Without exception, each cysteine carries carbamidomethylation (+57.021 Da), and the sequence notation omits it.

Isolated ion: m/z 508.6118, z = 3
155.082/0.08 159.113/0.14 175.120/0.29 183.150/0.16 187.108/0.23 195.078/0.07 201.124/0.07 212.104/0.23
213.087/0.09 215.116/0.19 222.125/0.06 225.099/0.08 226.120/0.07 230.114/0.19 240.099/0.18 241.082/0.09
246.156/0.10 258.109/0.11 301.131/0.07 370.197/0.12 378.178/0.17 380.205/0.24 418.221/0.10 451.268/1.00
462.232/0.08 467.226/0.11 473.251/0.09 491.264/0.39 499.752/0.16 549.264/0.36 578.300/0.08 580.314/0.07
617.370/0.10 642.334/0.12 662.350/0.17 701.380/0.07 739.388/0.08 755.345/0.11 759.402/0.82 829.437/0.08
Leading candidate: ISHELQAQNDKIK
Probability: 90%
Modified residues: none | Monoisotopic mass: 1522.8104 Da | Intensity explained: 7% | Protein match: AAA+ ATPase domain-containing protein (A0A8R2AK78) | Protein's organism: Bombyx mori | Observed mass: 1522.814 Da
Identified fragments:
155.082/0.08[?] 159.113/0.14[?] 175.120/0.29[?] 183.150/0.16[?] 187.108/0.23[?] 195.078/0.07[?] 201.124/0.07[b2] 212.104/0.23[?]
213.087/0.09[?] 215.116/0.19[?] 222.125/0.06[?] 225.099/0.08[?] 226.120/0.07[?] 230.114/0.19[?] 240.099/0.18[?] 241.082/0.09[?]
246.156/0.10[?] 258.109/0.11[?] 301.131/0.07[?] 370.197/0.12[?] 378.178/0.17[?] 380.205/0.24[?] 418.221/0.10[?] 451.268/1.00[?]
462.232/0.08[?] 467.226/0.11[b4] 473.251/0.09[?] 491.264/0.39[?] 499.752/0.16[?] 549.264/0.36[?] 578.300/0.08[?] 580.314/0.07[b5]
617.370/0.10[y5] 642.334/0.12[?] 662.350/0.17[y11^2] 701.380/0.07[?] 739.388/0.08[?] 755.345/0.11[?] 759.402/0.82[?] 829.437/0.08[?]

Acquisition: This sample is of Bombyx mori origin. Recorded for this sample: material: whole animal; time: pupa, day 3 post-pupation; stage: pupa. Proteins were digested with trypsin. Acquisition: HCD on Orbitrap Exploris 480.